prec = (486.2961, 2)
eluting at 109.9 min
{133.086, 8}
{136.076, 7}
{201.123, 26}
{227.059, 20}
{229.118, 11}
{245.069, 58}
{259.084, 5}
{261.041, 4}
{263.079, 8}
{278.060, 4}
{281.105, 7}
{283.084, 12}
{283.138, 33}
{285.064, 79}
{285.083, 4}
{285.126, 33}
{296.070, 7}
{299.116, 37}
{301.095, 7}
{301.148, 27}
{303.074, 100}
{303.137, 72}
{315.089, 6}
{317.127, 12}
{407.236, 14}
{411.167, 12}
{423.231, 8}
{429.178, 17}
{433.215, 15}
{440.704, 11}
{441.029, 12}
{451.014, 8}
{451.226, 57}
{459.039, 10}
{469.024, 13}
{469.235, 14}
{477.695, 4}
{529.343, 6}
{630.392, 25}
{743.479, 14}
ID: DLITQLLR, probability 0.60
Neutral mass: 970.578 Da
Annotated peaks: 201.123 -> a2 | 229.118 -> b2 | 529.343 -> y4 | 630.392 -> y5 | 743.479 -> y6

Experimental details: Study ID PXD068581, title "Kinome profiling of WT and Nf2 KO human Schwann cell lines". The sample was prepared from Homo sapiens. Experimental condition: strain: hTERT ipn02.3 2lambda Schwann cell line; material: cultured Schwann cells; genotype: NF2 knockout; clone: NF2 knockout clone 3; medium: DMEM with 10% fetal bovine serum; extract: multiplexed kinase inhibitor bead (MIB) enrichment. The protease here was trypsin. The instrument was Q Exactive HF, and the fragmentation method was HCD.